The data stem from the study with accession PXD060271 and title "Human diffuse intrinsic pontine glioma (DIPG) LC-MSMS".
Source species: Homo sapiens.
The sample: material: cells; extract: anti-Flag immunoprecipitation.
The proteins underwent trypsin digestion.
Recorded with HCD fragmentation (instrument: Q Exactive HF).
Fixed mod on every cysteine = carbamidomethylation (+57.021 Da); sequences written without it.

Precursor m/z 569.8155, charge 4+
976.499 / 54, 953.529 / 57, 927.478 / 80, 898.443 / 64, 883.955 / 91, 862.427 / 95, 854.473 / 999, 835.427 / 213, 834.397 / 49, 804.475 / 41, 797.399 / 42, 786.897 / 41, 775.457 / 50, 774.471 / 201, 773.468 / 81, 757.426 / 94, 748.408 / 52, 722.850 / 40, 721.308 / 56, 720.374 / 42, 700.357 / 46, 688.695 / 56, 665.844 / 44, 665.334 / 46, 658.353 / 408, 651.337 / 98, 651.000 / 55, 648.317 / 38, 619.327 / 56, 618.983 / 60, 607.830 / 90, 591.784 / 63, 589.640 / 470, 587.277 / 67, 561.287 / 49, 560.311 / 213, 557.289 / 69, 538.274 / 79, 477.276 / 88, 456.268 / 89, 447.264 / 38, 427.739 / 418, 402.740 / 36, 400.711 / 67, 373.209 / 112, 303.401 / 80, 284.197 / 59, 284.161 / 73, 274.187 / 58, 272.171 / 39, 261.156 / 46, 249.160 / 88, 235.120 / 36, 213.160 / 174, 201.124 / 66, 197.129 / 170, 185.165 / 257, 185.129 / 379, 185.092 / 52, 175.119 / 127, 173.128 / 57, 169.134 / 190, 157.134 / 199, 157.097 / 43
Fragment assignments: 175.119 = y1 | 185.165 = a2 | 213.160 = b2 | 557.289 = y14³⁺ | 589.640 = y15³⁺ | 607.830 = y10²⁺ | 651.000 = y17³⁺ | 651.337 = y17³⁺+i | 665.334 = y11²⁺ | 688.695 = y18³⁺ | 722.850 = y12²⁺ | 786.897 = y13²⁺ | 835.427 = y14²⁺ | 883.955 = y15²⁺ | 927.478 = y16²⁺
First choice: VIIPSPPKDDSPQLSEELRR
Match confidence: firm
Formula: C99H166N28O33; Theoretical neutral mass: 2275.2172 Da; Precursor error: +6.9 ppm; Intensity explained: 25%; Source protein: Zinc finger protein 462 (ZNF462, Q96JM2); Location: 1743-1762; Protein's organism: Homo sapiens; Precursor neutral mass: 2275.233 Da